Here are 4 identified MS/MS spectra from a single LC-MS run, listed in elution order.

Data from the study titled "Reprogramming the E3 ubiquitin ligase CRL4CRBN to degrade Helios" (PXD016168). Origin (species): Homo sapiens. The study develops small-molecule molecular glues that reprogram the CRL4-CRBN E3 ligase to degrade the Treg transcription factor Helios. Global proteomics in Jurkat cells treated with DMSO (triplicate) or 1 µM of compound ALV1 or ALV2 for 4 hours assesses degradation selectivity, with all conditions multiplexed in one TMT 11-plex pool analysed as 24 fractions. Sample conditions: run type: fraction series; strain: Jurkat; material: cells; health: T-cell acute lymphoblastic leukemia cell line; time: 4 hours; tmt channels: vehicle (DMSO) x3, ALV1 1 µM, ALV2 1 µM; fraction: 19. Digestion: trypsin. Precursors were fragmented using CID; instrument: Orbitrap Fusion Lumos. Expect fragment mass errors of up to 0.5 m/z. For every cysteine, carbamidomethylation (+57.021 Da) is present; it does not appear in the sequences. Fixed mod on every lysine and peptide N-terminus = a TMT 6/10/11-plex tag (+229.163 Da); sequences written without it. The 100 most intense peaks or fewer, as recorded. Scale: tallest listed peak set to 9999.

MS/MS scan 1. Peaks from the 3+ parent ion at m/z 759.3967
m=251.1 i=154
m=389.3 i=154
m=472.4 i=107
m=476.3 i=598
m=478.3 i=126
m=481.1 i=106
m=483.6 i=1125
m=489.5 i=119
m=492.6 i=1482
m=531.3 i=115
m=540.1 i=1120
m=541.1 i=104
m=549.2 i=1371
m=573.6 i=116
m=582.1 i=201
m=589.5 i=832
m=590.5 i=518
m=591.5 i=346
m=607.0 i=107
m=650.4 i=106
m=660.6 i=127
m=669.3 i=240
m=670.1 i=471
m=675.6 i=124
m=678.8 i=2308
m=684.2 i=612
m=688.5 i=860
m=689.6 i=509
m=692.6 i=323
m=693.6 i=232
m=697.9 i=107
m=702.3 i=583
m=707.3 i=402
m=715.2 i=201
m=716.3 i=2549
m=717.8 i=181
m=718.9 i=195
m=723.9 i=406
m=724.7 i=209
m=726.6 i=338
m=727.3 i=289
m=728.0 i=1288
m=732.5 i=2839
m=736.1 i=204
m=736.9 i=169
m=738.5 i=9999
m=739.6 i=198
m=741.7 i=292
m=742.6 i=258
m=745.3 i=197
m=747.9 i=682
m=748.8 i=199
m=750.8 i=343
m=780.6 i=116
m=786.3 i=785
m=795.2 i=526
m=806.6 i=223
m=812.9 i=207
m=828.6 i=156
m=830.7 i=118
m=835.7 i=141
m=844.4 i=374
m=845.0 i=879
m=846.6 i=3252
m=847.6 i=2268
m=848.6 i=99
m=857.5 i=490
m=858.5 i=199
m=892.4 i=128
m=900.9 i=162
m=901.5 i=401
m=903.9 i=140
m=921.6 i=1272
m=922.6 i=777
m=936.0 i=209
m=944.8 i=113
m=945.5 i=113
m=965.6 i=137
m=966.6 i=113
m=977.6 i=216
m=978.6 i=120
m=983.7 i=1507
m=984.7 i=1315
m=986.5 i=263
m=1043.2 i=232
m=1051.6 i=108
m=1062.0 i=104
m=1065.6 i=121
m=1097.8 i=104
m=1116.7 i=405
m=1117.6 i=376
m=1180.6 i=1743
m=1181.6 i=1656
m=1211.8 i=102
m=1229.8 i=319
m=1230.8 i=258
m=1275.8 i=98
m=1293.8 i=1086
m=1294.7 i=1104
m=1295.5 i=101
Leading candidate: TM(ox)LTNDGSDIHSAVLSTIR, 0.99
Precursor error: +0.1 ppm
Precursor neutral mass: 2275.168 Da
Matched peaks:
476.3: y(4)
483.6: y(9)-H2O^2+
492.6: y(9)^2+
540.1: y(10)-H2O^2+
549.2: y(10)^2+
589.5: y(5)
678.8: y(13)^2+
688.5: y(6)
689.6: y(6) isotope
692.6: b(4)
716.3: b(11)^2+
736.1: y(14)^2+
806.6: b(5)
846.6: y(8)
847.6: y(8) isotope
921.6: b(6)
922.6: b(6) isotope
983.7: y(9)
1180.6: b(9)
1293.8: b(10)
1294.7: b(10) isotope

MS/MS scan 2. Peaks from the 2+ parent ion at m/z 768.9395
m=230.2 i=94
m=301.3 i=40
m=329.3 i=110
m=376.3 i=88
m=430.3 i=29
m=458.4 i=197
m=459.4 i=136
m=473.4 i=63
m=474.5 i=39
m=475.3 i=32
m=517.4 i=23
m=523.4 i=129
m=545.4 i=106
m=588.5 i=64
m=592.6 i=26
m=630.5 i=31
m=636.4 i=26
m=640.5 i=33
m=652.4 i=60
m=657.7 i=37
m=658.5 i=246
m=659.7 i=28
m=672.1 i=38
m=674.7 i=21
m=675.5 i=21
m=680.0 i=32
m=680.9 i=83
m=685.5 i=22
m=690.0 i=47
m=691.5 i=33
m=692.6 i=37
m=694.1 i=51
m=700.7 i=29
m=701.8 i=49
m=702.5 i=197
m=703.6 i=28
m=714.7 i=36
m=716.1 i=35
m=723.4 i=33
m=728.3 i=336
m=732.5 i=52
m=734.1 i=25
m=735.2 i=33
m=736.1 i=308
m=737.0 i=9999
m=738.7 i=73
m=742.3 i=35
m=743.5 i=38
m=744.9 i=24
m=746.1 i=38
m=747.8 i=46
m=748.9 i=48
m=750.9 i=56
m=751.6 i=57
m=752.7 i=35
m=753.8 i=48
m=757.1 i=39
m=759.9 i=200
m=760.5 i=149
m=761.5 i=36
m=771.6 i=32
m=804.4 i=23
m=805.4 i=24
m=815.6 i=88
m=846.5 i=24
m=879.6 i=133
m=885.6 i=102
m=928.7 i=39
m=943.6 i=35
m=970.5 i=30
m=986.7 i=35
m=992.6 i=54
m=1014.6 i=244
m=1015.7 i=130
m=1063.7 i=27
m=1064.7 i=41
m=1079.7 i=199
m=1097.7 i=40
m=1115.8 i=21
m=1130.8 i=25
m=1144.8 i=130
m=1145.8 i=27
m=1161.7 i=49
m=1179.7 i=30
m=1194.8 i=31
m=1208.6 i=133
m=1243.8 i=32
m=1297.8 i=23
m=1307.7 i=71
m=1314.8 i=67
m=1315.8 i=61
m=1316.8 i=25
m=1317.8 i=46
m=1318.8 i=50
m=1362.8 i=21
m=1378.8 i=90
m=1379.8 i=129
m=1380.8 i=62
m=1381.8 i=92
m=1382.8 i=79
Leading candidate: VESLLNEM(ox)K, 0.90
Precursor error: +0.6 ppm
Precursor neutral mass: 1535.864 Da
Matched peaks:
658.5: b(4)
659.7: b(4) isotope
759.9: precursor-H2O^2+
1014.6: b(7)
1015.7: b(7) isotope

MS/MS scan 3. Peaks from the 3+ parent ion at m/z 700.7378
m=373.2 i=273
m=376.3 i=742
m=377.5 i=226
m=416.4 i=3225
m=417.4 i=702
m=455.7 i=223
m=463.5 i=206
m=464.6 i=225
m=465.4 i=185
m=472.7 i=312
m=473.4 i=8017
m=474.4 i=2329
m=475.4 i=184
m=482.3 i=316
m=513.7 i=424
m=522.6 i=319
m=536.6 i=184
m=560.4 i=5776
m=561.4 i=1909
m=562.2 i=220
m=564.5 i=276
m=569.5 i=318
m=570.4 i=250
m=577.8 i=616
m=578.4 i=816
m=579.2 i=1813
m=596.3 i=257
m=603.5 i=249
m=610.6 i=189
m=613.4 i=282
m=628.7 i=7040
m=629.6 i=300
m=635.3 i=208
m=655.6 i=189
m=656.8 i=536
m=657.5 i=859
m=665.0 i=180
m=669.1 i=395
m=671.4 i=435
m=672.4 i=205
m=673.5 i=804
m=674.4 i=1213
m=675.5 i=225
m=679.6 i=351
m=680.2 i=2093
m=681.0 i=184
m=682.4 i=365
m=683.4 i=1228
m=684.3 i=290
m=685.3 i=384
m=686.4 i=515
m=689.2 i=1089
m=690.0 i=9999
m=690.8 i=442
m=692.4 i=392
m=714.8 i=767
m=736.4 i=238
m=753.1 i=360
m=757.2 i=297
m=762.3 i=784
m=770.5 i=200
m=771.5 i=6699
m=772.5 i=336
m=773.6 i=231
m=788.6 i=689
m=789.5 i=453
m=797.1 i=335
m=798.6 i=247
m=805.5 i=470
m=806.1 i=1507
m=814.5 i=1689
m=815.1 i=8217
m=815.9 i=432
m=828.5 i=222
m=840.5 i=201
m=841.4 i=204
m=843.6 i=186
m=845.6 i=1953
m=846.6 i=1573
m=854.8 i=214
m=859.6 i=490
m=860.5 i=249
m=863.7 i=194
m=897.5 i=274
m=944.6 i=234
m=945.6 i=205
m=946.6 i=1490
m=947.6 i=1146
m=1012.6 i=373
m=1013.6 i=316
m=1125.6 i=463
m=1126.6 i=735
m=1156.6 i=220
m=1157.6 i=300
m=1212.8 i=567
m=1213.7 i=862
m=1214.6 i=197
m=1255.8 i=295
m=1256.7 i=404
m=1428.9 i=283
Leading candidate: SVPGTTSSPLVGDISPK, 0.99
Precursor error: +1.7 ppm
Precursor neutral mass: 2099.192 Da
Matched peaks:
376.3: y(1)
377.5: y(1) isotope
416.4: b(2)
417.4: b(2) isotope
473.4: y(2)
474.4: y(2) isotope
560.4: y(3)
561.4: y(3) isotope
579.2: b(10)^2+
628.7: b(11)^2+
671.4: b(5)
672.4: b(5) isotope
673.5: y(4)
788.6: y(5)
789.5: y(5) isotope
814.5: b(15)^2+
845.6: y(6)
859.6: b(7)
860.5: b(7) isotope
944.6: y(7)
946.6: b(8)
947.6: b(8) isotope
1156.6: b(10)
1255.8: b(11)

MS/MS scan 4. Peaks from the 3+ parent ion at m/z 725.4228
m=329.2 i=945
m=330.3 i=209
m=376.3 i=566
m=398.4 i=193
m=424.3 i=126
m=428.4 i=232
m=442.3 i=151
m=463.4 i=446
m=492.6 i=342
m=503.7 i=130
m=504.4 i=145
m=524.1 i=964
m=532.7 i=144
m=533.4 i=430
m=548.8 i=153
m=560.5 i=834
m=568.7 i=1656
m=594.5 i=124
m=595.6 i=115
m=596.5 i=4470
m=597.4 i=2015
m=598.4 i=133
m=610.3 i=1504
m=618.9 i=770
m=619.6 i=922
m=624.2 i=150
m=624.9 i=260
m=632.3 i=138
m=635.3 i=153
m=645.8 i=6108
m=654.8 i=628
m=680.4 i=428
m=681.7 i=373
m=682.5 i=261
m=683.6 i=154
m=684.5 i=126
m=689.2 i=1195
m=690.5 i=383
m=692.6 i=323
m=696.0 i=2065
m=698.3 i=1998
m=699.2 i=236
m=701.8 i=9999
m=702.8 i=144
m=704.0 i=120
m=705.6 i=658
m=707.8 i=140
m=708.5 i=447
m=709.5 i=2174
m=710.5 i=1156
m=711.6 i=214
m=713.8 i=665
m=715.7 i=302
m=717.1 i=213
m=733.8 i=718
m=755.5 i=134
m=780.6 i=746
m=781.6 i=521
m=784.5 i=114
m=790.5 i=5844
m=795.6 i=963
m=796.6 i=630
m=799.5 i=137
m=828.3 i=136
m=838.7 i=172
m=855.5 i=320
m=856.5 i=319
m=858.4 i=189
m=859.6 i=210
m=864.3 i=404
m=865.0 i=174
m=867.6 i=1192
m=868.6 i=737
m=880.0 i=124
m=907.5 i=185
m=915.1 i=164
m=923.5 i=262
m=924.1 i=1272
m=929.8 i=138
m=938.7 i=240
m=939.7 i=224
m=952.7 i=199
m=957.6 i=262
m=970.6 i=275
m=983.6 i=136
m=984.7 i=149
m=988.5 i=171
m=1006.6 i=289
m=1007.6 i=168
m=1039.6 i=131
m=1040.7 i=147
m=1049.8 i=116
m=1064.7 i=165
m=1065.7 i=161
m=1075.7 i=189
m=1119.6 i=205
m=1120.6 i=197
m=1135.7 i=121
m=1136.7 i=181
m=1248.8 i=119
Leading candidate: VPGAQLPTAATASALPGLGPR, 0.90
Precursor error: +2.0 ppm
Precursor neutral mass: 2173.247 Da
Matched peaks:
329.2: y(3)
568.7: b(10)^2+
596.5: y(6)
597.4: y(6) isotope
618.9: b(11)^2+
645.8: b(12)-H2O^2+
689.2: b(13)-H2O^2+
698.3: b(13)^2+
709.5: y(7)
710.5: y(7) isotope
780.6: y(8)
795.6: b(6)
796.6: b(6) isotope
867.6: y(9)
868.6: y(9) isotope
938.7: y(10)